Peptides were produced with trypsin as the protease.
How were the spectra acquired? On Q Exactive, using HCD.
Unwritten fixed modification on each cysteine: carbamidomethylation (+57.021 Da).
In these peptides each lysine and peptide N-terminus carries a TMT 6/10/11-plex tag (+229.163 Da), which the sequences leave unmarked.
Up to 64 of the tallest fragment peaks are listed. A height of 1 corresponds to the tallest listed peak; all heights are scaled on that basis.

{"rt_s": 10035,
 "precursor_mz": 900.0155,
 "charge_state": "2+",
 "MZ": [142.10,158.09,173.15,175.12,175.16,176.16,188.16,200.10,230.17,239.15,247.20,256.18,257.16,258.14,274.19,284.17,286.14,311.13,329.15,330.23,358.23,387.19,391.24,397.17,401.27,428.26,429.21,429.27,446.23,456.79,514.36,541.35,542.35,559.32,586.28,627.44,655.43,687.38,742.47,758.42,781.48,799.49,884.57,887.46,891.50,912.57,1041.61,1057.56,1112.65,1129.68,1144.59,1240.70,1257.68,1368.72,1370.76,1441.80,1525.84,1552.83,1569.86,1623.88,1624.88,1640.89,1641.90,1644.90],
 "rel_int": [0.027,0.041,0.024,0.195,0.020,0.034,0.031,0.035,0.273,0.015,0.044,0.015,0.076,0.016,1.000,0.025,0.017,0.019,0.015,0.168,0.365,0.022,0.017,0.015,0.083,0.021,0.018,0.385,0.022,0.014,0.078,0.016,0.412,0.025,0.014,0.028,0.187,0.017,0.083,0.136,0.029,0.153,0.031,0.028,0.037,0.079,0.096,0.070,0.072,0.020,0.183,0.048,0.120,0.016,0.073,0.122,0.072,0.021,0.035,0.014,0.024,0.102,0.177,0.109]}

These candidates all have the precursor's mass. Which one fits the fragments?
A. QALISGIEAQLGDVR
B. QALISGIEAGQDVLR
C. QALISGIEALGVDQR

The answer is QALISGIEAQLGDVR, option A. Series b and y, matched ions: 23 for A, 18 for B and 18 for C.

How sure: 99%
Interpreted peaks:
158.09 → y1-17
175.12 → y1
200.10 → internal AQ
230.17 → whole tag
256.18 → y2-18
257.16 → y2-17
258.14 → internal ISG
274.19 → y2
286.14 → internal LGD
311.13 → internal EAQ-18
329.15 → internal EAQ
330.23 → a1
358.23 → b1
387.19 → internal SGIE
401.27 → a2
429.21 → y4-17
429.27 → b2
446.23 → y4
514.36 → a3
542.35 → b3
559.32 → y5
627.44 → a4
655.43 → b4
687.38 → y6
742.47 → b5
758.42 → y7
781.48 → b6-18
799.49 → b6
884.57 → a7
887.46 → y8
891.50 → precursor-17^2
912.57 → b7
1041.61 → b8
1057.56 → y10
1112.65 → b9
1144.59 → y11
1240.70 → b10
1257.68 → y12
1370.76 → y13
1441.80 → y14
1525.84 → b13